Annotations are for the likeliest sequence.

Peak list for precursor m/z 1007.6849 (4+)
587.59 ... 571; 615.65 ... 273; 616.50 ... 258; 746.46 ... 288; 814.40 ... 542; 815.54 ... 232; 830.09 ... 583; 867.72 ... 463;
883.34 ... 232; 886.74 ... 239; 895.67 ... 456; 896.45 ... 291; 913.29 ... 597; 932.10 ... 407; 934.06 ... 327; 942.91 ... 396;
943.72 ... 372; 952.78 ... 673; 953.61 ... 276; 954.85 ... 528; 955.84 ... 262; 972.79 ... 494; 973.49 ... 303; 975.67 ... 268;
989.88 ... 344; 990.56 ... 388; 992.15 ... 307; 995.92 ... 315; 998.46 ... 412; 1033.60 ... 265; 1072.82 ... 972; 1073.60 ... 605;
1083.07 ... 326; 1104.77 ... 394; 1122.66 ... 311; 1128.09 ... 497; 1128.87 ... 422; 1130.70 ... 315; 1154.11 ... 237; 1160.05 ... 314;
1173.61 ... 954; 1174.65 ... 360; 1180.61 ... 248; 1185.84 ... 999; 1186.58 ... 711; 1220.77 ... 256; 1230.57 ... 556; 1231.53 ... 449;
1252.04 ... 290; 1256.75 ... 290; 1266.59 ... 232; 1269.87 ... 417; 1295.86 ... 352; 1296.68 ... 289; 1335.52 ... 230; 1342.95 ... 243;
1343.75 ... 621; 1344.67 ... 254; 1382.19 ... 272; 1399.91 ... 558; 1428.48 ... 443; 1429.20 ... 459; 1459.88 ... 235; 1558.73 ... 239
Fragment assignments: {"814.40": "y6", "1173.61": "y9", "1230.57": "y10", "1343.75": "y11", "830.09": "y14++", "1083.07": "y27+++", "1185.84": "b19++", "1269.87": "b21++", "1342.95": "b22++", "1399.91": "b23++", "1428.48": "b24++", "913.29": "y7 or b7", "942.91": "y16++ or b15++", "1072.82": "y18++ or b17++", "815.54": "y6 iso1", "1174.65": "y9 iso1", "1231.53": "y10 iso1", "1344.67": "y11 iso1"}
Leading candidate: EYMETQMGPDYYYGRPYPQPAM(ox)IGPYVYDMETR
Reliability: 0.35
Not ruled out: EYMETQM(ox)GPDYYYGRPYPQPAMIGPYVYDMETR (confidence 0.30); EYM(ox)ETQMGPDYYYGRPYPQPAMIGPYVYDMETR (confidence 0.20)
Observed mass: 4026.710 Da

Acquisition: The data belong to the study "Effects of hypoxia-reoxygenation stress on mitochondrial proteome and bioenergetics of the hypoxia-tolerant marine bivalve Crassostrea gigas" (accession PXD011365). Taxonomy: Magallana gigas. Sample conditions: material: gill mitochondria; extract: phosphoprotein-enriched mitochondrial proteins. For digestion, trypsin was used. Fragment tolerance: 0.5 m/z.